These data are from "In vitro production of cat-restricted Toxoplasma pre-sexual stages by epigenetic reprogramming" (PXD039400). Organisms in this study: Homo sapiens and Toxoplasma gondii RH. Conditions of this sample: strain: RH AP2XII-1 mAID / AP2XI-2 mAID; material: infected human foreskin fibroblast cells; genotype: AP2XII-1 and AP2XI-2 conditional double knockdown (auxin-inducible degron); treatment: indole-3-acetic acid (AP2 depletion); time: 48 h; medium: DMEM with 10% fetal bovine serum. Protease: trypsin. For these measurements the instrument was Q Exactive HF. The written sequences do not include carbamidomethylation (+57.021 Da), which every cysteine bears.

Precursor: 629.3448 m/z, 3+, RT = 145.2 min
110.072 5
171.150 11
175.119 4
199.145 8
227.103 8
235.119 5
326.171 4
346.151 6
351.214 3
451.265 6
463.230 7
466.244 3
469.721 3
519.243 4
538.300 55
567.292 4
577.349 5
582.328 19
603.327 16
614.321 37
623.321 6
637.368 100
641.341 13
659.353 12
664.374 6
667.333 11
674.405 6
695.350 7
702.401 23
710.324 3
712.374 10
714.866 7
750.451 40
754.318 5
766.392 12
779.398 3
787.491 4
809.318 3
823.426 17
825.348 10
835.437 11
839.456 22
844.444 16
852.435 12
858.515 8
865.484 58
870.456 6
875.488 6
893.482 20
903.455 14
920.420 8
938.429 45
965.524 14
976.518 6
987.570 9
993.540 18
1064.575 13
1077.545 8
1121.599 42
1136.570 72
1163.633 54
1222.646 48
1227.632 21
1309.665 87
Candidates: {"VVLAGHSTGAQDIVSYLR": "near certain"}
Mods: none
Calculated monoisotopic mass: 1885.0058 Da
Bond coverage: 12 of 17
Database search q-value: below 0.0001
Precursor neutral mass: 1885.013 Da
Fragment annotation:
110.072 immonium H
171.150 a2
175.119 y1
199.145 b2
451.265 y3
538.300 y4
577.349 b6
637.368 y5
664.374 b7
714.866 y13-H2O(2+)
750.451 y6
835.437 y16-H2O(2+)
844.444 y16(2+)
865.484 y7
893.482 b10
976.518 y8-NH3
993.540 y8
1064.575 y9
1121.599 y10
1136.570 b12
1222.646 y11
1309.665 y12
Likely co-fragmented peptide: HPEVPVPNLHVM(+15.99)MTLR, charge 3, m/z 629.33; its peaks: b2 235.119, b4 463.230, b6 659.353, y6 766.392, y7 903.455, y10 1227.632